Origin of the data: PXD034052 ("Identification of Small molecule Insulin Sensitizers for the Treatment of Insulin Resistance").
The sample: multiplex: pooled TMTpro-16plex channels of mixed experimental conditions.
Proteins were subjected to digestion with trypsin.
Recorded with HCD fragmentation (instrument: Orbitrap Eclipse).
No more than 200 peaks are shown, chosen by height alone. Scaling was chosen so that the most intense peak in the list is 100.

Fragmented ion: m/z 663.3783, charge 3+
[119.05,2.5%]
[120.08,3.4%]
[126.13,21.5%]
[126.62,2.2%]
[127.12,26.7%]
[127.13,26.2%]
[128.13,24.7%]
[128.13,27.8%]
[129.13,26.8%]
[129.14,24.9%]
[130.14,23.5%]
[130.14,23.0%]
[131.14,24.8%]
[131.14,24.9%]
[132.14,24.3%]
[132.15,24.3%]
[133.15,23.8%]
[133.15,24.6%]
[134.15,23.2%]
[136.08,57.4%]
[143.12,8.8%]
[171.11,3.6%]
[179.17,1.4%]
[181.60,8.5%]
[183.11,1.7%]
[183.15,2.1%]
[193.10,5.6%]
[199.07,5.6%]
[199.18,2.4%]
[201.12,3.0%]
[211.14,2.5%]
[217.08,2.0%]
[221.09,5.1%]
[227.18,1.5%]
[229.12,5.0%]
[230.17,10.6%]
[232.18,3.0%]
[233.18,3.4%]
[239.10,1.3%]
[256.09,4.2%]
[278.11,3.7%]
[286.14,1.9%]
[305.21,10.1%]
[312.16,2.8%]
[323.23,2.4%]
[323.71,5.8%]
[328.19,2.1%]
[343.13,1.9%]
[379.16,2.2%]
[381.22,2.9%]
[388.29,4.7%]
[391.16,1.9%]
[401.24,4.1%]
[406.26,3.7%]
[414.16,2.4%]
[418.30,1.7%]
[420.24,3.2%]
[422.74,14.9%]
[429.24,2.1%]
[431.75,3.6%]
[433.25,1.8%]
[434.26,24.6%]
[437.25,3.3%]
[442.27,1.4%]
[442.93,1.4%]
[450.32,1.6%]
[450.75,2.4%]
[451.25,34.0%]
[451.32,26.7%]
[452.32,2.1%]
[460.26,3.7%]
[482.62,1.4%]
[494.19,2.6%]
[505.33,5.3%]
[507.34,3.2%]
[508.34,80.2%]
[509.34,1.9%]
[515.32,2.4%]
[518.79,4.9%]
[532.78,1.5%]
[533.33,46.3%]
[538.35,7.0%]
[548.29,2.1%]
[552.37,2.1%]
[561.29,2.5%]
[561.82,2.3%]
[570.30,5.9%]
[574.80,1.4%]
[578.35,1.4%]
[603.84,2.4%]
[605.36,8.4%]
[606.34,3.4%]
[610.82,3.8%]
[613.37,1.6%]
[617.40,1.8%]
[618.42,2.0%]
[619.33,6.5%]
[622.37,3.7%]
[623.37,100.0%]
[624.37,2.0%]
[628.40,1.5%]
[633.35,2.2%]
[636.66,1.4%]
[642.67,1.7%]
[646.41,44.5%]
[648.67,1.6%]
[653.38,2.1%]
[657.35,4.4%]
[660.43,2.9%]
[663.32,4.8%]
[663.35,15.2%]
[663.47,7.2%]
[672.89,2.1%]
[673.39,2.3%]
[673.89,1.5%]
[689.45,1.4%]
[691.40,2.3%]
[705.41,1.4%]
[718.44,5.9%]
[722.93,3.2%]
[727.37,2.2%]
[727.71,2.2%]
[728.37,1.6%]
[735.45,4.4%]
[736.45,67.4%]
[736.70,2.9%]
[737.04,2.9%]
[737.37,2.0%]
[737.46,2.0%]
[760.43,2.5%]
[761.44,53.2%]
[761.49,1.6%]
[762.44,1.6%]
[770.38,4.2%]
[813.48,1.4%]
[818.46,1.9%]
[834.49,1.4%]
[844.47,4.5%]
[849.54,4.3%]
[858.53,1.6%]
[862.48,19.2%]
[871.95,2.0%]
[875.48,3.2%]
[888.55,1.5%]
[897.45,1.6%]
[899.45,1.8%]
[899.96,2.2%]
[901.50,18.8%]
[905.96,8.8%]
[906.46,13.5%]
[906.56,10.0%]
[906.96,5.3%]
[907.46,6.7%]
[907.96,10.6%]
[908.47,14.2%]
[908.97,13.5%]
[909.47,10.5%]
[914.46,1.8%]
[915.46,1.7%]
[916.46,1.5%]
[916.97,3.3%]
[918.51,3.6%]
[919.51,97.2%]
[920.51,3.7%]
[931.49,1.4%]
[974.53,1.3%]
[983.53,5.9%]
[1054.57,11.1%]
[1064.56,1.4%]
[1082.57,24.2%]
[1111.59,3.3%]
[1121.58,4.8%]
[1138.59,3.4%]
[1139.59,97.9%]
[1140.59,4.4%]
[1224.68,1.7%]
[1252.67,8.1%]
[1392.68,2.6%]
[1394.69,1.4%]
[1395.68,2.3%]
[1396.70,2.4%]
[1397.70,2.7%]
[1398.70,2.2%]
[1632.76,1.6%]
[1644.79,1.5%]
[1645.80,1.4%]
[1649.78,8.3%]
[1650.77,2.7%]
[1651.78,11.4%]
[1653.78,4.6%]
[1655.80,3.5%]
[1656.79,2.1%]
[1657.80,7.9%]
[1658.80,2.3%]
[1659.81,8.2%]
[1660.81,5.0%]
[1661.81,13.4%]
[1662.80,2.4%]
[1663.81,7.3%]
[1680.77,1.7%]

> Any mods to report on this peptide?
Yes, it has a TMTpro tag on the N-terminus and a TMTpro tag on K13.

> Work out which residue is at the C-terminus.
Lysine (K)

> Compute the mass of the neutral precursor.
Taking the proton mass 1.00728 off the m/z and then multiplying by 3 gives 1987.113 Da.

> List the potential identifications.
  (tmtpro)-EVIDTGYGILDGK(tmtpro) - 99%

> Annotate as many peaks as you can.
y3 = 623.37, b8 = 1139.59, b6 = 919.51, y2 = 508.34, y4 = 736.45, immonium Y = 136.08, b4 = 761.44, b2 = 533.33, b3 = 646.41, reporter ion = 128.13, reporter ion = 129.13, y1 = 451.32, reporter ion = 127.12, reporter ion = 127.13, reporter ion = 129.14, reporter ion = 131.14, reporter ion = 131.14, reporter ion = 128.13, reporter ion = 133.15, b1 = 434.26, reporter ion = 132.14, reporter ion = 132.15, b7 = 1082.57, reporter ion = 133.15, reporter ion = 130.14, reporter ion = 134.15, reporter ion = 130.14, reporter ion = 126.13, b5 = 862.48, b6-H2O = 901.50, a7 = 1054.57, tag ion = 305.21, y6 = 906.56, GI-CO internal = 143.12, y3-H2O = 605.36, b9 = 1252.67, y4-H2O = 718.44, GY-CO internal = 193.10, DT-H2O internal = 199.07, a2 = 505.33, GY internal = 221.09, ID internal = 229.12, b8-H2O = 1121.58, b5-H2O = 844.47, b8 13C = 1140.59, y5 = 849.54, b6 13C = 920.51, a1 = 406.26, GYG internal = 278.11, GI internal = 171.11, y3-NH3 = 606.34, a8 = 1111.59, ID-CO internal = 201.12, IL-CO internal = 199.18, b2-H2O = 515.32, TGYG internal = 379.16, VID internal = 328.19, y1 13C = 452.32, y3 13C = 624.37, a3 = 618.42, DT internal = 217.08, LDG internal = 286.14, y2 13C = 509.34, a9 = 1224.68, b4 13C = 762.44, y6-H2O = 888.55, b3-H2O = 628.40, IL internal = 227.18, a5 = 834.49, b7-H2O = 1064.56

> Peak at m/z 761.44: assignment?
Ion: b4. m/z: 761.44. Corresponds to the first 4 residues (EVID), charge 1+.

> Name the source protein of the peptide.
Protein canopy homolog 3 (Cnpy3, Q9DAU1), residues 71 to 83.

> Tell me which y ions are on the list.
y1, y2, y3, y4, y5 and y6.

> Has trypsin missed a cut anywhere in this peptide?
Count: 0.